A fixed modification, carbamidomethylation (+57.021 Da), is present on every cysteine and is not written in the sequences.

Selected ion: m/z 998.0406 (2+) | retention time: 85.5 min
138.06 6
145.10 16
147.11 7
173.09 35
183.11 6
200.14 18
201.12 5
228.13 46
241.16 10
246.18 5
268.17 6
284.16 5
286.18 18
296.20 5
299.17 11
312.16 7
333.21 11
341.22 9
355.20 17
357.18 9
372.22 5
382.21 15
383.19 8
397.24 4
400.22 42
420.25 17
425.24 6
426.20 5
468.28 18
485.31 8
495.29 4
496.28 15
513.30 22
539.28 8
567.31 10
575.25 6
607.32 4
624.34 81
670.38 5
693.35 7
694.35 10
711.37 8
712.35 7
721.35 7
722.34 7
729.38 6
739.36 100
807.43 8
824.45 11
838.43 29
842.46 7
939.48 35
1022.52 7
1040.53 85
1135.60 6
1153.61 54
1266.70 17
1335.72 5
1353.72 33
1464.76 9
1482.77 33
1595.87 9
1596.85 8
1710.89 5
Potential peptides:
1) TALNIESLITTVN[Deamidated]GFSSVK: firm, 99%
Modified residues: deamidation on N13
Formula: C88H147N21O31
Monoisotopic mass: 1994.0572 Da
Mass error: +4.7 ppm
Cleavages seen: 17 of 18
Protein: Fibrinogen C-terminal domain-containing protein (DPMN_008971, A0A9D4RXT6)
Position in protein: 103-121
Taxon: Dreissena polymorpha
Precursor neutral mass: 1994.067 Da
Residues the ladder does not order: T1-A2
Labelled peaks:
a2 145.10
y1 147.11
b2 173.09
int(SL-18) 183.11
int(LN-28) 200.14
int(SL) 201.12
int(LN) 228.13
y2 246.18
b3-18 268.17
b3 286.18
int(ALN) 299.17
y3 333.21
int(LNI) 341.22
int(NIE) 357.18
a4 372.22
b4-18 382.21
b4-17 383.19
b4 400.22
y4 420.25
a5 485.31
b5-18 495.29
b5-17 496.28
b5 513.30
y5 567.31
y6 624.34
b7-18 711.37
b7-17 712.35
y7-18 721.35
y7-17 722.34
b7 729.38
y7 739.36
b8-18 824.45
y8 838.43
b8 842.46
y9 939.48
y10-18 1022.52
y10 1040.53
y11-18 1135.60
y11 1153.61
y12 1266.70
y13-18 1335.72
y13 1353.72
y14-18 1464.76
y14 1482.77
y15 1595.87

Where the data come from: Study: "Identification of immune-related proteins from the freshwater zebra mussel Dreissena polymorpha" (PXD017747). Species sampled: Dreissena polymorpha. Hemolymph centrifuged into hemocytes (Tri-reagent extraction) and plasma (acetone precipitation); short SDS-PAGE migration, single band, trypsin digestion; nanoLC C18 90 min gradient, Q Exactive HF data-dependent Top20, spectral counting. Peptides were produced with trypsin as the protease. What were the spectra measured on? Q Exactive HF.